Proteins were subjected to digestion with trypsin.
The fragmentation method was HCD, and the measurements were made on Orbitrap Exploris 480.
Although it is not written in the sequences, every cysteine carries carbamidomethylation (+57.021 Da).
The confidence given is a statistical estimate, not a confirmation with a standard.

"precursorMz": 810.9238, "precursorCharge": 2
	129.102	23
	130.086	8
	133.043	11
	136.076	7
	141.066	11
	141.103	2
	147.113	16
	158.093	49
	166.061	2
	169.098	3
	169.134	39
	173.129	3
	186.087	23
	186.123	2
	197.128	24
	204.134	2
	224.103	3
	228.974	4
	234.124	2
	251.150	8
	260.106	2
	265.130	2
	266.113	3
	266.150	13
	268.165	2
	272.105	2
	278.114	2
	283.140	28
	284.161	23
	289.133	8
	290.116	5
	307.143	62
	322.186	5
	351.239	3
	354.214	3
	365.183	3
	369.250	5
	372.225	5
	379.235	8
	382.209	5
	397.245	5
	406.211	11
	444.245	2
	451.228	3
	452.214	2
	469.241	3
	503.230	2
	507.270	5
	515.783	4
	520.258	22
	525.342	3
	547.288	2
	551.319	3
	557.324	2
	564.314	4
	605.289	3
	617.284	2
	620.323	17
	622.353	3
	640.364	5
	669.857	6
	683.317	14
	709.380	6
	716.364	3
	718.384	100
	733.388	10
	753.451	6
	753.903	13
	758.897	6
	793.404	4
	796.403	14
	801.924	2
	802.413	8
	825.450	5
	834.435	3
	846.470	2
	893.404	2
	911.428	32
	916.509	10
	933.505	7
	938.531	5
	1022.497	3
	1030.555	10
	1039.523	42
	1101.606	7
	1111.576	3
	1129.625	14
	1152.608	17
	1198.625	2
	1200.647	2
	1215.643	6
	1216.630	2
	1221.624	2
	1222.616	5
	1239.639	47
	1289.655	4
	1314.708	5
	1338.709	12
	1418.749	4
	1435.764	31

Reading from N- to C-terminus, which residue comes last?
Lysine, symbol K.

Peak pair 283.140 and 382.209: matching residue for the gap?
Delta = 99.069; match: valine (V) (residue mass 99.068).

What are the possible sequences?
NAPVSIKDLYNVCK (prob. 0.99)

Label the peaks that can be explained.
147.113 → y1
307.143 → y2
406.211 → y3
520.258 → y4
683.317 → y5
796.403 → y6
911.428 → y7
1039.523 → y8
1152.608 → y9
1239.639 → y10
620.323 → y10++
1338.709 → y11
669.857 → y11++
1435.764 → y12
718.384 → y12++
753.903 → y13++
186.087 → b2
283.140 → b3
382.209 → b4
469.241 → b5
825.450 → b8
938.531 → b9
1215.643 → b11
1314.708 → b12
129.102 → y1-H2O
130.086 → y1-NH3
289.133 → y2-H2O
290.116 → y2-NH3
503.230 → y4-NH3
1022.497 → y8-NH3
1221.624 → y10-H2O
1222.616 → y10-NH3
709.380 → y12-H2O++
265.130 → b3-H2O
266.113 → b3-NH3
365.183 → b4-NH3
451.228 → b5-H2O
452.214 → b5-NH3
564.314 → b6-H2O
158.093 → a2
354.214 → a4
801.924 → precursor-H2O++
802.413 → precursor-NH3++
141.103 → int(AP-CO)
169.098 → int(AP)
169.134 → int(PV-CO)
197.128 → int(PV)
260.106 → int(VC)
266.150 → int(PVS-H2O)
268.165 → int(APV)
278.114 → int(YN)
284.161 → int(PVS)
397.245 → int(PVSI)
444.245 → int(SIKD)
525.342 → int(PVSIK)
640.364 → int(PVSIKD)
133.043 → immonium C(cam)
136.076 → immonium Y

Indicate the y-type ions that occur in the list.
y1, y2, y3, y4, y5, y6, y7, y8, y9, y10, y11, y12 and y13.

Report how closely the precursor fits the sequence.
Referenced to the computed m/z of 810.9243, the error is -0.7 ppm.

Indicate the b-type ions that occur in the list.
b2, b3, b4, b5, b8, b9, b11 and b12.